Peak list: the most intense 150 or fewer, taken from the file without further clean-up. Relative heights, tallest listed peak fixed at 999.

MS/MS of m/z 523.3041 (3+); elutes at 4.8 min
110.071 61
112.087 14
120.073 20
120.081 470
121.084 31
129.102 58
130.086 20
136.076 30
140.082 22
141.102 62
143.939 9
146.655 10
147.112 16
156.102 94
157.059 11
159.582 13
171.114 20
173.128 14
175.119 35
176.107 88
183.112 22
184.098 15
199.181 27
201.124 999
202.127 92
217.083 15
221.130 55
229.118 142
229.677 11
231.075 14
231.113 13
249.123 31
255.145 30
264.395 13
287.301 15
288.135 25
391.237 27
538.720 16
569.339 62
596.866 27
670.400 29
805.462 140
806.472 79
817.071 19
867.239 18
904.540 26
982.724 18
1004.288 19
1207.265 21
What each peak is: 112.087 immonium R-NH3; 120.081 immonium F; 121.084 immonium F isotope; 171.114 internal GI; 175.119 y1; 201.124 a2; 202.127 a2 isotope; 221.130 internal FT-CO; 229.118 b2; 231.113 internal FT-H2O; 249.123 internal FT; 255.145 y2-NH3; 569.339 y5; 596.866 y11++; 670.400 y12++; 805.462 y7-NH3; 806.472 y7-NH3 isotope; 904.540 y8-NH3
Proposed peptides:
1. DIFTGIVPRPSIPR | 90%
Modifications: none
Elemental formula: C72H118N20O19
Theoretical neutral mass: 1566.8882 Da
Precursor mass error: +1.4 ppm
Bonds covered: 4 of 13
Protein match: Alanine--tRNA ligase (alaS, P56452)
Organism: Helicobacter pylori
Neutral mass: 1566.890 Da

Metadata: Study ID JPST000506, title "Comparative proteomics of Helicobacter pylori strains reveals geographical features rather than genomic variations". Conditions of this sample: organism: Helicobacter pylori. The peptides come from proteins digested with trypsin.